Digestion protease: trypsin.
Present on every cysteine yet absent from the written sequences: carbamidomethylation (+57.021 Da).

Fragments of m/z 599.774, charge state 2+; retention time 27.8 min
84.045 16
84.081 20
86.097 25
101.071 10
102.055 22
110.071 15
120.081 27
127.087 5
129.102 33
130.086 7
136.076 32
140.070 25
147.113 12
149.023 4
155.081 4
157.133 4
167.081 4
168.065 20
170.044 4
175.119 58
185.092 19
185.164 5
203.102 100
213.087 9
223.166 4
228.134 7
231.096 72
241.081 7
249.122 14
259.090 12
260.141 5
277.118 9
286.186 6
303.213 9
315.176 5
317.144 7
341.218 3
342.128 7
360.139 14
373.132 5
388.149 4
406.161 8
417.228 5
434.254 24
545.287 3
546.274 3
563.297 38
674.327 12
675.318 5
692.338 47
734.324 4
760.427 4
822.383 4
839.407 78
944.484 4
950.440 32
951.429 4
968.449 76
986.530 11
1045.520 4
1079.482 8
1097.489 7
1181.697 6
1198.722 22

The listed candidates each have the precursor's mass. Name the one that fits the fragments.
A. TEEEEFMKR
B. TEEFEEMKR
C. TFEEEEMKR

B, i.e. TEEFEEMKR.

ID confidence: near certain
Peak assignments: 175.119 = y1 +R; 303.213 = y2 +K; 434.254 = y3 +M; 563.297 = y4 +E; 692.338 = y5 +E; 839.407 = y6 +F; 968.449 = y7 +E; 1097.489 = y8 +E; 231.096 = b2 +TE; 360.139 = b3 +E; 286.186 = y2-NH3; 417.228 = y3-NH3; 545.287 = y4-H2O; 546.274 = y4-NH3; 674.327 = y5-H2O; 675.318 = y5-NH3; 822.383 = y6-NH3; 950.440 = y7-H2O; 951.429 = y7-NH3; 1079.482 = y8-H2O; 213.087 = b2-H2O; 342.128 = b3-H2O; 203.102 = a2; 241.081 = int(EE-H2O); 249.122 = int(EF-CO); 259.090 = int(EE); 260.141 = int(MK); 277.118 = int(EF); 388.149 = int(EEF-H2O); 406.161 = int(EEF); 84.045 = imm E-H2O; 84.081 = imm K-NH3; 102.055 = imm E; 120.081 = imm F